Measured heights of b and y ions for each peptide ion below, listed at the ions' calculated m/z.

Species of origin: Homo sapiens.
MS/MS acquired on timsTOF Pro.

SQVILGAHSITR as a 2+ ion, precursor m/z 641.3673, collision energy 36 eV
216.098   100 "b2"
315.166   39 "b3"
428.250   67 "b4"
476.283   47 "y4"
541.334   36 "b5"
613.342   42 "y5"
741.400   80 "y7"
854.484   98 "y8"
967.568   43 "y9"
1066.637   32 "y10"

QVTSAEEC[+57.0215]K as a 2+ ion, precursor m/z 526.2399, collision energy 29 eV
228.134   69 "b2"
307.143   58 "y2"
436.186   36 "y3"
565.229   33 "y4"
616.294   56 "b6"
636.266   40 "y5"
723.298   100 "y6"
824.345   72 "y7"
923.414   44 "y8"

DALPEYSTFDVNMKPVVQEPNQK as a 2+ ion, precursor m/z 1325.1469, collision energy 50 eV
486.267   100 "y4"
689.314   49 "b6"
776.346   60 "b7"
842.437   26 "y7"
1038.558   33 "y9"
1139.489   23 "b10"
1510.805   70 "y13"

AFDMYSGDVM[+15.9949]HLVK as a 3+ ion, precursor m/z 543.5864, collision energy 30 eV
371.718   95 "y6²⁺"
457.742   99 "y8²⁺"
496.324   87 "y4"
582.790   71 "y10²⁺"
914.476   100 "y8"
1001.508   53 "y9"
1164.572   35 "y10"

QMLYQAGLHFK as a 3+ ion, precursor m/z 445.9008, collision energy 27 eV
294.181   66 "y2"
431.240   54 "y3"
536.254   50 "b4"
601.346   100 "y5"
672.383   50 "y6"
800.441   47 "y7"
963.505   76 "y8"

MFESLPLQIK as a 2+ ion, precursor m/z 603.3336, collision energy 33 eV
408.159   76 "b3"
495.191   61 "b4"
598.392   65 "y5"
798.508   36 "y7"
927.551   32 "y8"
1074.619   100 "y9"

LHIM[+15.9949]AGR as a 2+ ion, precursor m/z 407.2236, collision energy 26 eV
251.150   70 "b2"
303.178   40 "y3"
364.234   100 "b3"
450.213   86 "y4"
511.270   41 "b4"
563.297   90 "y5"
639.328   61 "b6"
700.356   25 "y6"

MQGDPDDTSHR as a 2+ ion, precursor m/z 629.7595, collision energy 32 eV
399.210   61 "y3"
432.155   62 "b4"
500.258   100 "y4"
615.284   88 "y5"
827.364   56 "y7"
942.391   45 "y8"
999.413   66 "y9"
1127.471   12 "y10"

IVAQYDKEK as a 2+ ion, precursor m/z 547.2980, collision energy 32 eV
404.250   100 "y3"
519.277   52 "y4"
682.341   80 "y5"
690.346   64 "b6"
810.399   23 "y6"
881.436   85 "y7"
980.505   84 "y8"

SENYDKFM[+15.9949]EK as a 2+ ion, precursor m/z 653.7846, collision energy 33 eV
276.155   79 "y2"
423.191   66 "y3"
570.259   48 "y4"
609.215   68 "b5"
698.354   78 "y5"
737.310   100 "b6"
813.381   55 "y6"
884.378   88 "b7"
976.444   38 "y7"
1031.414   31 "b8"
1090.487   32 "y8"

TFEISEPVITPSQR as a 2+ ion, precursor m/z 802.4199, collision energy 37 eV
378.166   28 "b3"
487.262   61 "y4"
588.310   58 "y5"
701.394   58 "y6"
804.377   100 "b7"
897.515   53 "y8"
903.446   86 "b8"
1016.530   62 "b9"
1026.558   48 "y9"
1113.590   42 "y10"

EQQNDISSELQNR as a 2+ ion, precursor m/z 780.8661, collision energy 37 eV
417.220   56 "y3"
530.305   86 "y4"
659.347   59 "y5"
746.379   100 "y6"
833.411   66 "y7"
946.495   57 "y8"
1061.522   46 "y9"
1144.512   19 "b10"
1175.565   48 "y10"

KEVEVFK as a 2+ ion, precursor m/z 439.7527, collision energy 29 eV
294.181   62 "y2"
357.213   45 "b3"
486.256   75 "b4"
522.292   42 "y4"
585.324   36 "b5"
621.361   100 "y5"
732.393   55 "b6"
750.403   27 "y6"

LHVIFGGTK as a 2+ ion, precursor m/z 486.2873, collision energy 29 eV
248.160   66 "y2"
251.150   30 "b2"
350.219   41 "b3"
362.203   61 "y4"
509.272   100 "y5"
622.356   71 "y6"
721.424   99 "y7"
825.462   35 "b8"
858.483   21 "y8"